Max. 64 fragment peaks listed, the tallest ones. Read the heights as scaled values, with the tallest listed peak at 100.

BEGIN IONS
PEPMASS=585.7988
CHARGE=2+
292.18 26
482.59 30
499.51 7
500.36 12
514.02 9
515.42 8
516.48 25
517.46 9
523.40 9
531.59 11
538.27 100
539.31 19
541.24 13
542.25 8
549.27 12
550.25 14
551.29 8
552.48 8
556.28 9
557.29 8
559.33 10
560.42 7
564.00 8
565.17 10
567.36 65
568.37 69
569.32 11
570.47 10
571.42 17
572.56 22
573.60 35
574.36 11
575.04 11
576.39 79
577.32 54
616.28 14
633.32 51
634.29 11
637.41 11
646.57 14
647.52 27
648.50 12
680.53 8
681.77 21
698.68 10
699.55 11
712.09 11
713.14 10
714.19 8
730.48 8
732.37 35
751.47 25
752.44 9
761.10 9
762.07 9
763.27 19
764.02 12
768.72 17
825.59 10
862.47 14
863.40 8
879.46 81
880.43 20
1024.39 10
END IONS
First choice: YQQNVPFFK - high, 99%
Precursor error: -3.3 ppm
Assignments: 292.18 b2 | 538.27 y4 | 539.31 y4 isotope | 576.39 precursor-H2O++ | 616.28 b5-NH3 | 633.32 b5 | 634.29 b5 isotope | 637.41 y5 | 730.48 b6 | 751.47 y6 | 752.44 y6 isotope | 862.47 y7-NH3 | 863.40 y7-NH3 isotope | 879.46 y7 | 880.43 y7 isotope

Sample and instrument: Sample origin: Magallana gigas. Recorded for this sample: material: gill mitochondria; extract: phosphoprotein-enriched mitochondrial proteins. Digestion enzyme: trypsin. MS2 resolution: low (0.5 m/z tolerance).